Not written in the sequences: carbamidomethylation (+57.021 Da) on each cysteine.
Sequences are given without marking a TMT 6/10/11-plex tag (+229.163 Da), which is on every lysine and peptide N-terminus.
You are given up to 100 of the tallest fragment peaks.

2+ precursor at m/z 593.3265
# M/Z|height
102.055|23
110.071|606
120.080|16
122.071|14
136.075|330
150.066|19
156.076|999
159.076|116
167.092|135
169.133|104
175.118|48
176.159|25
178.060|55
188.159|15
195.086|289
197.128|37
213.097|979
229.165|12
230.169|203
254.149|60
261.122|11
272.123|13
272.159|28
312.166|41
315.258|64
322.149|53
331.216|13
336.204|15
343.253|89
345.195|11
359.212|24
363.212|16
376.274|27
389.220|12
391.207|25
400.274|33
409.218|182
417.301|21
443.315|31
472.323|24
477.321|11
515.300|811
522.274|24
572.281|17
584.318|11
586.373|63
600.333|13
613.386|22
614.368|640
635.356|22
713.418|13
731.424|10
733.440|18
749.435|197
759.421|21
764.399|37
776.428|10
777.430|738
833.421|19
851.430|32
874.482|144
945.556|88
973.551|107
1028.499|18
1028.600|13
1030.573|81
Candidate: IGDVYPVGH
Conf.: near certain, 99%
Other candidates: none in contention
Modifications: only the fixed ones
Calculated mass: 1184.6393 Da
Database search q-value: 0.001
Protein's organism: Nematostella vectensis
Precursor neutral mass: 1184.638 Da
Stretches of unproven order: none
Ions assigned: 156.08 y1, 213.10 y2, 312.17 y3, 409.22 y4, 572.28 y5, 343.25 b1, 400.27 b2, 515.30 b3, 614.37 b4, 777.43 b5, 874.48 b6, 973.55 b7, 1030.57 b8, 195.09 y2-18, 391.21 y4-18, 759.42 b5-18, 315.26 a1, 586.37 a4, 749.44 a5, 945.56 a7, 584.32 parent-18(2+), 169.13 int PV-28, 197.13 int PV, 254.15 int PVG, 261.12 int YP, 272.12 int GDV, 110.07 immonium H, 136.08 immonium Y, 230.17 tag ion

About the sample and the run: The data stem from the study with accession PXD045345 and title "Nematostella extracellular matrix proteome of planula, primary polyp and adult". Organism of origin: Nematostella vectensis. Mesoglea decellularized with N-lauryl-sarcosinate and water washes; proteins solubilized in 1 M DTT at 90 °C, TCA precipitated, SP3 trypsin digestion, TMT10plex labelling pooled as TMT9plex, offline high pH RP fractionation, LC-MS/MS on Q Exactive. Sample conditions: material: decellularized mesoglea (extracellular matrix). Proteolytic enzyme: trypsin. Measured on Q Exactive.